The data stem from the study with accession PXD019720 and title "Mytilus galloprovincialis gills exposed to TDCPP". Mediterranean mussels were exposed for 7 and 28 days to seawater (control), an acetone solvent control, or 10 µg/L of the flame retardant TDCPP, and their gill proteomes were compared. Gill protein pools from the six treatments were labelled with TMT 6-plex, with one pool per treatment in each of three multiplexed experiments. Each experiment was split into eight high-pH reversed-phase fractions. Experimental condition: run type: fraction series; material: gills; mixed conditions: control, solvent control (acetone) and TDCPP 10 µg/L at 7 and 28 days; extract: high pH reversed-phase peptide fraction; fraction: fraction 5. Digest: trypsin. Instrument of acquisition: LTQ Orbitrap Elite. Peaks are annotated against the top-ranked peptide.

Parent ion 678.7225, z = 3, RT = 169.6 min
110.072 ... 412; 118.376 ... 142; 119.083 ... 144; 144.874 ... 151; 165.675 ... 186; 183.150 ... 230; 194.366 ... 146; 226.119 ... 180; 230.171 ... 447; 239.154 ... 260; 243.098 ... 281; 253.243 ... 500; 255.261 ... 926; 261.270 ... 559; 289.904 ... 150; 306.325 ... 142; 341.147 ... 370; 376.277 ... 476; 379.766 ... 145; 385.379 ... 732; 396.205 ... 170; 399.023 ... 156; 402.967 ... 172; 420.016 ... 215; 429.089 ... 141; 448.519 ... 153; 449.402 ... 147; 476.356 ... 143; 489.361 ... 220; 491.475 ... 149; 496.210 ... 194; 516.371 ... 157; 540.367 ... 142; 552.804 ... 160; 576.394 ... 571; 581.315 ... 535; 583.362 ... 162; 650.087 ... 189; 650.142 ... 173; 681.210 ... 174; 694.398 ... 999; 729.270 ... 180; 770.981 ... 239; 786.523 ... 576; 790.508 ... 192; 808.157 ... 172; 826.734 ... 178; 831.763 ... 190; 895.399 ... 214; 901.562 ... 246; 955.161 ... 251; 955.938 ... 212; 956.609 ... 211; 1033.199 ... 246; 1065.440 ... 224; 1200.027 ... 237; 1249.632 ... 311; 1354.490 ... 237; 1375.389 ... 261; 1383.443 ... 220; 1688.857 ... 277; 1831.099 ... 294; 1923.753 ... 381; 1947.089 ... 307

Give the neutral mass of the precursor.
2033.146 Da. Working: subtract the proton mass 1.00728 from the m/z, then multiply by 3.

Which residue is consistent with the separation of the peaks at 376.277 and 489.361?
The observed gap, 113.084, agrees with the residue mass of leucine or isoleucine (L/I), 113.084.

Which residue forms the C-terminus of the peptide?
K (lysine).

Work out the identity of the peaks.
230.171,tag ion
341.147,int PQD
376.277,y1
489.361,y2
576.394,y3
581.315,b3
694.398,b4
786.523,y5
901.562,y6

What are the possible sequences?
[TMT6plex]-SYTLPQDVDPLSLK[TMT6plex] [very high, 99%]

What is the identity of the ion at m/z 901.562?
Identity of m/z 901.562: y6 - the last 6 residues (DPLSLK), charge 1+.

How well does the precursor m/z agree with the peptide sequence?
By calculation the m/z is 678.7223, which means an error of +0.3 ppm.